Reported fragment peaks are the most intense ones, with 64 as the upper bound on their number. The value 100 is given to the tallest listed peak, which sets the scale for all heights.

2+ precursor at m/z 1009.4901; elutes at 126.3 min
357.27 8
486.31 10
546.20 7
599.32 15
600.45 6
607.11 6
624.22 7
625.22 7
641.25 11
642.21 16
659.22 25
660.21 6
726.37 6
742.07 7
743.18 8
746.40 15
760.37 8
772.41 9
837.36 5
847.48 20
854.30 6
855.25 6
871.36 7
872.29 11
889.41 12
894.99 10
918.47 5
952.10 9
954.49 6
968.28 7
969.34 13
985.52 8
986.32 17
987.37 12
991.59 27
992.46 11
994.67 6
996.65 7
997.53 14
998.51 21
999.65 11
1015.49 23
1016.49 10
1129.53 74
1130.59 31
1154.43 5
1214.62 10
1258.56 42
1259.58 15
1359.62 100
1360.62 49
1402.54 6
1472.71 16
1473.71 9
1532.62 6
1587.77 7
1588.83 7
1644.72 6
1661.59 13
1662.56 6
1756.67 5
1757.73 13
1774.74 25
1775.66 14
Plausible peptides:
1) NDNSDITENPATFLELPK (99%)
Modifications: none
Elemental formula: C87H136N22O33
Backbone bonds with an ion: 14 of 17
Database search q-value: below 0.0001
Precursor neutral mass: 2016.966 Da
Residues whose order the peaks leave open: N1-D2, N3-S4, P17-K18
Fragment ions:
357.27 8 y3
486.31 10 y4
546.20 7 b5
599.32 15 y5
600.45 6 y5 iso1
607.11 6 ?
624.22 7 ?
625.22 7 ?
641.25 11 b6-H2O
642.21 16 b6-NH3
659.22 25 b6
660.21 6 b6 iso1
726.37 6 ?
742.07 7 ?
743.18 8 b7-NH3
746.40 15 y6
760.37 8 b7
772.41 9 ?
837.36 5 ?
847.48 20 y7
854.30 6 ?
855.25 6 ?
871.36 7 b8-H2O
872.29 11 b8-NH3
889.41 12 b8
894.99 10 y16 2+
918.47 5 y8
952.10 9 ?
954.49 6 ?
968.28 7 ?
969.34 13 ?
985.52 8 ?
986.32 17 b9-NH3
987.37 12 b9-NH3 iso1
991.59 27 ?
992.46 11 ?
994.67 6 ?
996.65 7 ?
997.53 14 y9-H2O
998.51 21 y9-NH3
999.65 11 y9-NH3 iso1
1015.49 23 y9
1016.49 10 y9 iso1
1129.53 74 y10
1130.59 31 y10 iso1
1154.43 5 b11-NH3
1214.62 10 ?
1258.56 42 y11
1259.58 15 y11 iso1
1359.62 100 y12
1360.62 49 y12 iso1
1402.54 6 b13-NH3
1472.71 16 y13
1473.71 9 y13 iso1
1532.62 6 b14
1587.77 7 y14
1588.83 7 y14 iso1
1644.72 6 b15-NH3
1661.59 13 b15
1662.56 6 b15 iso1
1756.67 5 b16-H2O
1757.73 13 b16-NH3
1774.74 25 b16
1775.66 14 b16 iso1

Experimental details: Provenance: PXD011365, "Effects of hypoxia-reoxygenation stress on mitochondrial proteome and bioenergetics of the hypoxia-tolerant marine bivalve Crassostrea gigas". Sample: Magallana gigas. Proteins were cut into peptides with trypsin. Fragmentation method: CID. Fragments were measured at unit resolution, so match them within 0.5 m/z.